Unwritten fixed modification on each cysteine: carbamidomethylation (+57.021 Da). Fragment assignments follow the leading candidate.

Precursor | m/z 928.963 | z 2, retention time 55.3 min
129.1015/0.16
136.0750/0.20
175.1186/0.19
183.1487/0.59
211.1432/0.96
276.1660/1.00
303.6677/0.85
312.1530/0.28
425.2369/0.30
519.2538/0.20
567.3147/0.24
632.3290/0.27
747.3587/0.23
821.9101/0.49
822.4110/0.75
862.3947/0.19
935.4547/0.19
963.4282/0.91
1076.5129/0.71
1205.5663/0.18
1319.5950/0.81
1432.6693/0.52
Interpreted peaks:
* 175.1186 = y1
* 276.1660 = y2
* 519.2538 = y5
* 632.3290 = y6
* 747.3587 = y7
* 862.3947 = y8
* 963.4282 = y9
* 1076.5129 = y10
* 1205.5663 = y11
* 1319.5950 = y12
* 1432.6693 = y13
* 821.9101 = y15++
* 312.1530 = b3
* 425.2369 = b4
* 183.1487 = internal-PL-CO
* 211.1432 = internal-PL
* 822.4110 = y15++ isotope
Best hit: DVPLLNELTDDLGADTR - almost certain
Share of listed intensity explained: 84%
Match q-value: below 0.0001
Residues whose order the peaks leave open: D1-V2, G13-D15

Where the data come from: Species sampled: Burkholderia sp. H5.7(2011). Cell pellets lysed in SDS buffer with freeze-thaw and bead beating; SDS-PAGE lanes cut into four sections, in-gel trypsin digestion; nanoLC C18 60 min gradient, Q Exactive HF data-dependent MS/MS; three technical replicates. Enzyme used for proteolysis: trypsin.